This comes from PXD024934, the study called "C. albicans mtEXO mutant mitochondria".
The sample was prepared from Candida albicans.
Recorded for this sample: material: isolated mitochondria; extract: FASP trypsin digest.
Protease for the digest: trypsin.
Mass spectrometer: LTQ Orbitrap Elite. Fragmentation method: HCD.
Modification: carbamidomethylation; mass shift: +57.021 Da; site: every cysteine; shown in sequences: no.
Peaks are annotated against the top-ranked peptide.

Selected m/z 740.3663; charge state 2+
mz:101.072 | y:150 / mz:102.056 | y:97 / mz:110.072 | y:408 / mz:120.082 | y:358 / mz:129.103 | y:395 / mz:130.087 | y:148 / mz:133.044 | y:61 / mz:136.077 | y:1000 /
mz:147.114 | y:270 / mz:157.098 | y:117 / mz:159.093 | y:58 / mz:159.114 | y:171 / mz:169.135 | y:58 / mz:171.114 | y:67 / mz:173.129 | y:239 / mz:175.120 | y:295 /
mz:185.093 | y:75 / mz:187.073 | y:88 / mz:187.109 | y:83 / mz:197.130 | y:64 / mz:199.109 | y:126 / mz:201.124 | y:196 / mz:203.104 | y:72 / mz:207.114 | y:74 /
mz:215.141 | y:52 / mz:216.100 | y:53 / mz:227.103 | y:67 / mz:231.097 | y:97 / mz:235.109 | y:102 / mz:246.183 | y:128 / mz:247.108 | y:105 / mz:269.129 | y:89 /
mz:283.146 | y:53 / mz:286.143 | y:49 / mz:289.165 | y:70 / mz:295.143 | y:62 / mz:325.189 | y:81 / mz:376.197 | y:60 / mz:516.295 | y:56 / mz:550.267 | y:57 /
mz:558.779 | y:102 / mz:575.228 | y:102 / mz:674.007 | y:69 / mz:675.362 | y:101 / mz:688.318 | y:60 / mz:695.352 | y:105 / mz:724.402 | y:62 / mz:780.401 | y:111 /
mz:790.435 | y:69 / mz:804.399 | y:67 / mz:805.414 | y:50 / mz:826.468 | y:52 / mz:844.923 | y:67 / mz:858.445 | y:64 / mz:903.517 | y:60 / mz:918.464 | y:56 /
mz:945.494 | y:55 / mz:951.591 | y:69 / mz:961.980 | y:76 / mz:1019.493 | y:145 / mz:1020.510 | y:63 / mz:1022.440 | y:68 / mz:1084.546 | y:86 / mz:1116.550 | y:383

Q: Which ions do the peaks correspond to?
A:
175.120  y1 +R
289.165  y2 +N
376.197  y3 +S
675.362  y5 +WL
804.399  y6 +E
1019.493  y8 +SQ
1116.550  y9 +P
558.779  y9^2
201.124  b2 +SL
550.267  y9-NH3^2
173.129  a2
101.072  Q immonium
102.056  E immonium
136.077  Y immonium
159.093  W immonium

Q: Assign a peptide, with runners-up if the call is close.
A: SLYPSQEWLSNR
Confidence in the match: almost certain, 99%

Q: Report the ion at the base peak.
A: The peak at m/z 136.077 is assigned to Y immonium, which represents the immonium ion of tyrosine.